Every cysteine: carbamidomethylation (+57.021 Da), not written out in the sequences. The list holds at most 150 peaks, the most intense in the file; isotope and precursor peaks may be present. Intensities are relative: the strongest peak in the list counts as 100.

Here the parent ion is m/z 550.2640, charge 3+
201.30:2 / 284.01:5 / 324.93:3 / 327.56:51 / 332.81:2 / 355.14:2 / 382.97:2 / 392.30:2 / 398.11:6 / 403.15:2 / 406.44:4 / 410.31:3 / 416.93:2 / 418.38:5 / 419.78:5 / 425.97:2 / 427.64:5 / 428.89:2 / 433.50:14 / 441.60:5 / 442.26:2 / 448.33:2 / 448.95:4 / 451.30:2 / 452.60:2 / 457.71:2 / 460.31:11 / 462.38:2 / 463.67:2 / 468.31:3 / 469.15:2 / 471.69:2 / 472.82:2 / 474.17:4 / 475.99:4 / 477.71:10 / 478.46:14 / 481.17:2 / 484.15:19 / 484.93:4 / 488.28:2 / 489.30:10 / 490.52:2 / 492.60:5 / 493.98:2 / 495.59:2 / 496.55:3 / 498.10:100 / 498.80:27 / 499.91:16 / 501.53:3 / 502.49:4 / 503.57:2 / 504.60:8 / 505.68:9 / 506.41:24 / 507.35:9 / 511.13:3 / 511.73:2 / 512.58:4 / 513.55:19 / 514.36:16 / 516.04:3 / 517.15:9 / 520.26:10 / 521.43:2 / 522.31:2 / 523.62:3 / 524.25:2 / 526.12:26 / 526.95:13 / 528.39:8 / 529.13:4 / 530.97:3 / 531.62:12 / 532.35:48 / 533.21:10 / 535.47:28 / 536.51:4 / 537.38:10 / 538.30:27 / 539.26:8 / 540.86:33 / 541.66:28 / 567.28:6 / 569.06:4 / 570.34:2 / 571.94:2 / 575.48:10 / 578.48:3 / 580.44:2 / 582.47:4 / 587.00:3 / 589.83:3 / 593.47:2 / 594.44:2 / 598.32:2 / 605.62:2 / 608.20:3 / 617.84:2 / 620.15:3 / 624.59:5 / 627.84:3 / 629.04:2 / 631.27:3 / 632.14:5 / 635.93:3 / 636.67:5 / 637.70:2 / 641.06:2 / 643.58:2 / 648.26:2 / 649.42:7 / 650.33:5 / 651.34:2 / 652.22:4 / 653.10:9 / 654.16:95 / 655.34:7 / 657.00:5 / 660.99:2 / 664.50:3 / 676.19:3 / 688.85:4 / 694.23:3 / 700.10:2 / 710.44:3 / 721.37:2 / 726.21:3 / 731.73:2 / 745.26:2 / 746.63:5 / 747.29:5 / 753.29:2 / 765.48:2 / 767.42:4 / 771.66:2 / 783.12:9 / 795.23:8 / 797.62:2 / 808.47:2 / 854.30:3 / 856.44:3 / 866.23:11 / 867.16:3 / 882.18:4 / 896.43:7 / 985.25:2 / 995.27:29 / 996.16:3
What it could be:
1. GVCHIPMAEPFCPK(+6.02) (confidence 95%)
Molecular formula: C66[13C]6H111N19O19S3
Calculated mass: 1647.7667 Da
Organism: Mus musculus
Precursor neutral mass: 1647.770 Da
Order not fixed by the main ion series: G1-M7, P10-K14
Fragment annotation:
m/z 327.56: y5++
m/z 433.50: b8++
m/z 484.15: y8-H2O++
m/z 489.30: b9-H2O++
m/z 498.10: b9++
m/z 654.16: y5
m/z 655.34: y5 M+1
m/z 783.12: y6
m/z 795.23: b7
m/z 854.30: y7
m/z 866.23: b8
m/z 867.16: b8 M+1
m/z 995.27: b9
m/z 996.16: b9 M+1

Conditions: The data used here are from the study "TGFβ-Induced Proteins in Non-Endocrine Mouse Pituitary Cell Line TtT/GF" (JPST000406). The sample originates from Mus musculus. The sample: strain: TtT/GF; material: cultured cells; silac mix: vehicle (light) and SB431542 TGFβ receptor I inhibitor (heavy); fraction: fraction 16. The protein sample was treated with trypsin for digestion. Instrument for these spectra: LTQ Orbitrap. The fragment scans are low resolution (about ±0.5 m/z).